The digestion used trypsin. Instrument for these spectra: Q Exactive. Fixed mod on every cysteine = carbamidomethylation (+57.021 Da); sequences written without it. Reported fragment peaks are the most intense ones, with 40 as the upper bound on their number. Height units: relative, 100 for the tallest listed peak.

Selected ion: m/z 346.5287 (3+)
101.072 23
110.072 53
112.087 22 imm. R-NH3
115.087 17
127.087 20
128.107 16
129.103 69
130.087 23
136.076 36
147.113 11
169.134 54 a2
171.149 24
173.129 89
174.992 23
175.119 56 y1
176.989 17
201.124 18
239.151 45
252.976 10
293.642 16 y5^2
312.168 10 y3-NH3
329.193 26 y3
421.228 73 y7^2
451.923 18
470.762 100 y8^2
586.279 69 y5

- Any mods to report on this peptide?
  The answer is no.

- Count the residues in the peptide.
  9 residues long.

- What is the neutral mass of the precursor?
  With 1.00728 as the proton mass, (m/z − 1.00728) × 3 = 1036.564 Da.

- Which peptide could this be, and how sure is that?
  PVVRPCPGR
Match confidence: near certain, 99%

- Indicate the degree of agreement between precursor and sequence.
  Referenced to the computed m/z of 346.5273, the error is +4.1 ppm.

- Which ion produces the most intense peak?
  m/z 470.762 is assigned as y8^2, that is, the last 8 residues (VVRPCPGR), charge 2+.